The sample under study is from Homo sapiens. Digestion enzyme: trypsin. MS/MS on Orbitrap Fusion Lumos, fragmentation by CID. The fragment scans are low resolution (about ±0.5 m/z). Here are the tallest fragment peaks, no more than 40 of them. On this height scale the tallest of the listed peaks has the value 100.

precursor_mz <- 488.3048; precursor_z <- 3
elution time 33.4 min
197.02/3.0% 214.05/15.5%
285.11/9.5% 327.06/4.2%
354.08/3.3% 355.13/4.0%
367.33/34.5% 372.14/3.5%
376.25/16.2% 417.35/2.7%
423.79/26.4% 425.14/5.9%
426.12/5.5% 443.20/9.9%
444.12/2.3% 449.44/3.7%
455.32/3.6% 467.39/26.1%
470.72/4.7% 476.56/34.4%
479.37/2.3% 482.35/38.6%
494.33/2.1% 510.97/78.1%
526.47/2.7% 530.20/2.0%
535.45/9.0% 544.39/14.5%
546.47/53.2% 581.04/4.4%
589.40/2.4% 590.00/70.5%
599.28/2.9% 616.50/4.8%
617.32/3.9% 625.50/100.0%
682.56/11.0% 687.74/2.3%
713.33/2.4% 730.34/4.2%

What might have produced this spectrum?
#1 VNASASSLK[+229.1629]K[+229.1629], firm

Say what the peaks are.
{"625.50": "y8(2+)", "510.97": "y5(2+)", "590.00": "y7(2+)", "546.47": "y6(2+)", "482.35": "parent-H2O(3+)", "367.33": "y2(2+)", "423.79": "y3(2+)", "467.39": "y4(2+)", "376.25": "y1", "214.05": "b2", "544.39": "b9(2+)", "682.56": "y9(2+)", "443.20": "b5", "285.11": "b3", "535.45": "b9-H2O(2+)", "730.34": "b8", "355.13": "b4-NH3", "372.14": "b4", "197.02": "b2-NH3", "599.28": "b7-H2O", "713.33": "b8-NH3", "444.12": "b5 13C", "530.20": "b6"}

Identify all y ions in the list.
y1, y2, y3, y4, y5, y6, y7, y8 and y9.

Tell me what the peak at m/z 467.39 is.
You are looking at y4(2+) at m/z 467.39, which corresponds to the last 4 residues (SLKK), charge 2+.